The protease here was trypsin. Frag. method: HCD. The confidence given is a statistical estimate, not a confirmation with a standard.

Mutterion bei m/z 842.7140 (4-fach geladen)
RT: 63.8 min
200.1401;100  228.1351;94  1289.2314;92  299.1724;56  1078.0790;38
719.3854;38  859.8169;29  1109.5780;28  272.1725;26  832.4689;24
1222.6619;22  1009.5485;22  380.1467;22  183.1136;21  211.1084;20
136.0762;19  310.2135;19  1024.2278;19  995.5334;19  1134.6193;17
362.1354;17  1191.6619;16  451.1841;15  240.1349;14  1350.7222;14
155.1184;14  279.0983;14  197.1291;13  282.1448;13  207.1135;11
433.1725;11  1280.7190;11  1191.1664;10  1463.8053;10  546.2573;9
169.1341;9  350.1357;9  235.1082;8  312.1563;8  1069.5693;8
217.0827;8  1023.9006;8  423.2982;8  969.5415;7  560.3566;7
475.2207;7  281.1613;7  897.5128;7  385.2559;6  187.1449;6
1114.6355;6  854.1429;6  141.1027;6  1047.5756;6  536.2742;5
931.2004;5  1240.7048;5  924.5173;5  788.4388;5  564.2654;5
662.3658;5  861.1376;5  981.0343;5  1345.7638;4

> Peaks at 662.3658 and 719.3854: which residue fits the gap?
The spacing comes out at 57.0196. That corresponds to glycine (G), residue mass 57.0215.

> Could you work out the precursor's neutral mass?
3366.827 Da = 4 × (m/z − 1.00728).

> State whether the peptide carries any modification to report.
None to report.

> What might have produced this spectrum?
1. NLAYDTLPVLIHGNGPTKLQLNYLGNYIPR [secure]

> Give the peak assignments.
136.0762 Imm-Y | 169.1341 int(PV-CO) | 197.1291 int(PV) | 200.1401 a2 | 207.1135 int(AY-CO) | 211.1084 b2-NH3 | 217.0827 int(DT) | 228.1351 b2 | 235.1082 int(AY) | 272.1725 y2 | 279.0983 int(YD) | 281.1613 b3-H2O | 282.1448 b3-NH3 | 299.1724 b3 | 310.2135 int(LPV) | 350.1357 int(AYD) | 362.1354 int(YDT-H2O) | 380.1467 int(YDT) | 385.2559 y3 | 423.2982 int(LPVL) | 451.1841 int(AYDT) | 560.3566 int(PVLIH) | 662.3658 y5 | 719.3854 y6 | 832.4689 y7 | 859.8169 y23+++ | 897.5128 y24+++ | 931.2004 y25+++ | 969.5415 y26+++ | 981.0343 y17++ | 995.5334 y8 | 1023.9006 y27+++ | 1024.2278 y27+++ isotope | 1047.5756 y28+++ | 1069.5693 y19-NH3++ | 1078.0790 y19++ | 1109.5780 y9 | 1134.6193 y20++ | 1191.1664 y21++ | 1191.6619 y21++ isotope | 1222.6619 y10 | 1240.7048 y22++ | 1280.7190 y23-NH3++ | 1289.2314 y23++ | 1345.7638 y24++ | 1463.8053 y12

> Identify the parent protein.
Procollagen-lysine,2-oxoglutarate 5-dioxygenase 1 (PLOD1, Q02809), residues 230 to 259.

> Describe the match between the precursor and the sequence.
The computed m/z is 842.7095; the error is therefore +5.4 ppm.